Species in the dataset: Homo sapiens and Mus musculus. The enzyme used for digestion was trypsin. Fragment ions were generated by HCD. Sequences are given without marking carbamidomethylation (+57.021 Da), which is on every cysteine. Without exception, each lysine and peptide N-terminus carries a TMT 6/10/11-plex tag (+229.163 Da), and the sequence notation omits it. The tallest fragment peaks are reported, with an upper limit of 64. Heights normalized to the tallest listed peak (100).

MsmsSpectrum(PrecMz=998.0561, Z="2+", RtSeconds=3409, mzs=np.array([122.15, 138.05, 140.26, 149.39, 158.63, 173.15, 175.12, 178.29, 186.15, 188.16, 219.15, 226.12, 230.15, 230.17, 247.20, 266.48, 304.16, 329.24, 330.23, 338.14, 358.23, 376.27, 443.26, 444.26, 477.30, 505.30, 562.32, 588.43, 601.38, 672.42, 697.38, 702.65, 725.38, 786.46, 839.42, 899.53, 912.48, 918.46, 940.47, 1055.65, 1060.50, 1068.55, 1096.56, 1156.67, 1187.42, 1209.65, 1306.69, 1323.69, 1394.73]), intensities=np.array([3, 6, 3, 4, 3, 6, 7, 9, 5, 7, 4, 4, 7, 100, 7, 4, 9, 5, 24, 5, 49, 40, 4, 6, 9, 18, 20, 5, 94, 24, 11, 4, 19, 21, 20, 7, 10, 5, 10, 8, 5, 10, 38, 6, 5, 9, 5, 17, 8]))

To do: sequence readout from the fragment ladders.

For precursor m/z 998.0561 and charge 2+: neutral mass 1994.098 Da.

Starting from water plus a proton (19.018), the y series reads from the C-terminus:
y1 376.27: +357.25 = K(+229.16)
y3 601.38: +225.11 = perhaps P + Q (order unknown)
y4 672.42: +71.04 = A
y5 786.46: +114.04 = N
Step from the final y ion to the whole peptide (MH+): 1208.64 = an open gap

b series (read from the N-terminus; start 1.007, a proton):
b1 358.23: +357.22 = Q with the terminal +229.16
b2 505.30: +147.07 = F
b3 562.32: +57.02 = G
b4 725.38: +163.06 = Y
b5 839.42: +114.04 = N
b6 940.47: +101.05 = T
b ion 1096.56: +156.09 = perhaps R, or G + V (order unknown)
b ion 1209.65: +113.09 = L/I
b ion 1323.69: +114.04 = N
b ion 1394.73: +71.04 = A
(MH+ - H2O) less the final b ion: 582.36 = an open gap

Sequence with mass gaps: QFGYNT[156.09]LNA[225.11]K. Read L as L or I.

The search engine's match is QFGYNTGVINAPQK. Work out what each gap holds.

156.09 Da is GV, whose residues add up to 156.090.
225.11 Da is PQ, whose residues add up to 225.111.
The whole peptide comes to 1994.099 Da, against 1994.098 measured.

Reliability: firm, 99%
Fragment matches: int(PQ) (226.12), cleaved tag (230.17), a_1 (330.23), b_1 (358.23), y_1 (376.27), a_2 (477.30), b_2 (505.30), b_3 (562.32), y_3 (601.38), y_4 (672.42), a_4 (697.38), b_4 (725.38), y_5 (786.46), b_5 (839.42), a_6 (912.48), b_6 (940.47), b_8 (1096.56), b_9 (1209.65), b_10 (1323.69), b_11 (1394.73)